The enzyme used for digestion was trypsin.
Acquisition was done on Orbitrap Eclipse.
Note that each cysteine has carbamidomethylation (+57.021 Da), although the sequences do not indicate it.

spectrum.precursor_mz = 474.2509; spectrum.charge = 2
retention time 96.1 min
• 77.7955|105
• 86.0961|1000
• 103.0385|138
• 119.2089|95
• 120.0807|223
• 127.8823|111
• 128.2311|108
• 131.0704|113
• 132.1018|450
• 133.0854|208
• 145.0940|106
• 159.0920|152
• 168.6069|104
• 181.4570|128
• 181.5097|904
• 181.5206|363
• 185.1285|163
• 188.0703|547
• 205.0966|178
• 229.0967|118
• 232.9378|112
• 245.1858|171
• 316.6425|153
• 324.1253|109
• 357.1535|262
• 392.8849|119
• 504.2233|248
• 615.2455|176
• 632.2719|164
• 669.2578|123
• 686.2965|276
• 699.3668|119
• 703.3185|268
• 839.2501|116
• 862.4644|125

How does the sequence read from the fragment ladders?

The precursor m/z of 474.2509 at charge 2+ translates to a neutral mass of 946.487 Da.

b series, N-terminal residue first, counted from a proton (1.007):
b2 229.0967: +228.0894 = a gap that may be M + P, or N + N (this step gives no order)
b3 357.1535: +128.0568 = Q
b4 504.2233: +147.0698 = F
b5 632.2719: +128.0486 = Q
b6 703.3185: +71.0466 = A
End of the b ladder to MH+ - H2O: 226.17 = tentatively L/I + L/I

Together the steps give <gap 228.0894>QFQA<gap 226.17>, with each open stretch written as its mass.

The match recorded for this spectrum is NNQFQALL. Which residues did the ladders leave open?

NN accounts for the 228.0894 gap (calc. 228.086).
LL accounts for the 226.17 gap (calc. 226.168).
Its calculated mass is 946.487 Da, and the precursor gives 946.487.

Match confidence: almost certain, 99%
Ion assignments: [(86.0961, "L/I immonium"), (120.0807, "F immonium"), (132.1018, "y1"), (185.1285, "int(AL)"), (229.0967, "b2"), (245.1858, "y2"), (357.1535, "b3"), (504.2233, "b4"), (615.2455, "b5-NH3"), (632.2719, "b5"), (686.2965, "b6-NH3"), (703.3185, "b6")]